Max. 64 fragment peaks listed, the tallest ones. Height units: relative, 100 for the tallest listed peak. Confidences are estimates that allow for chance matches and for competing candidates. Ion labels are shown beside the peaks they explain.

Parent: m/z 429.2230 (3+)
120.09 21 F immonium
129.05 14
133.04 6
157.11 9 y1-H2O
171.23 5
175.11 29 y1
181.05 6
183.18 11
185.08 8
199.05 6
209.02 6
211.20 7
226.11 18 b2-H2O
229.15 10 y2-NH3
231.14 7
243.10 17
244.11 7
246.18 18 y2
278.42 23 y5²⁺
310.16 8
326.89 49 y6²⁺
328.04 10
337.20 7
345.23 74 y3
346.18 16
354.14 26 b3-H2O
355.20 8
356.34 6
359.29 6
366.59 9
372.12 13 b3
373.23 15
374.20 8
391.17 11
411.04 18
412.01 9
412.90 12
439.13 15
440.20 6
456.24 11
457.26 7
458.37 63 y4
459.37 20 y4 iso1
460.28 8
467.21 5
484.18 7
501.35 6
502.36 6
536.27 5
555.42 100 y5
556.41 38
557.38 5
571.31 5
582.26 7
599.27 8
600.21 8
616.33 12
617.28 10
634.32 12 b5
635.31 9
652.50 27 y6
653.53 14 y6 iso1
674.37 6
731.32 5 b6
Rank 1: ENQFDPPIVAR (99%)
Mods: none
Theoretical neutral mass: 1284.6463 Da
Share of listed intensity explained: 55%
Bonds covered: 7 of 10
Stretches of unproven order: E1-Q3, F4-D5

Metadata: Taxonomy: Homo sapiens. Experimental condition: material: neuron-derived exosomes from blood plasma; extract: L1CAM immunocapture, S-trap tryptic digest. The proteins had been digested by trypsin. Peptides were fragmented with HCD and the spectra were recorded on Orbitrap Fusion. Fragments were measured at unit resolution, so match them within 0.5 m/z.